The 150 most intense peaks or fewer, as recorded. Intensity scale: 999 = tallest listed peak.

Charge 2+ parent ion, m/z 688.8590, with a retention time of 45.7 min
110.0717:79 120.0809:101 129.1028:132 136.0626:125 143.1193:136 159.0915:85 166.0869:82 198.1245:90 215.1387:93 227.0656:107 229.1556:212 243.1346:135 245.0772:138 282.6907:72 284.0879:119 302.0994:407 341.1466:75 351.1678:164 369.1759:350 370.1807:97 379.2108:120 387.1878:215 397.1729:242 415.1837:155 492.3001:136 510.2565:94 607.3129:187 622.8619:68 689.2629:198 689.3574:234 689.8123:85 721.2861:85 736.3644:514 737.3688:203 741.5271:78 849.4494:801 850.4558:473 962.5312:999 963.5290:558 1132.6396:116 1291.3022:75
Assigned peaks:
- imm F, 120.08
- LE-28 internal, 215.14
- b2-18, 227.07
- LE internal, 243.13
- b2, 245.08
- b3-18, 284.09
- b3, 302.10
- y3, 379.21
- a4, 387.19
- b4-18, 397.17
- b4, 415.18
- b5-18, 510.26
- y6, 736.36
- y6+i, 737.37
- y7, 849.45
- y7+i, 850.46
- y8, 962.53
- y8+i, 963.53
- y10, 1132.64
Peptide matches:
#1 EDGLLLEDIFGR: low, 50%
#2 EDGILLEDIFGR: low, 50%
Leucine and isoleucine cannot be told apart here.

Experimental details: Experimental condition: organism: Desulfofundulus kuznetsovii; strain: TPOSR; material: cells; genotype: wild type; treatment: electron donor: butanol; dose: 5 mM; medium: sulfate basal medium with cobalt and vitamin B12; time: mid-exponential phase; setting: 55 °C. The peptides result from digestion with trypsin. Measured on Orbitrap Exploris 480 (HCD).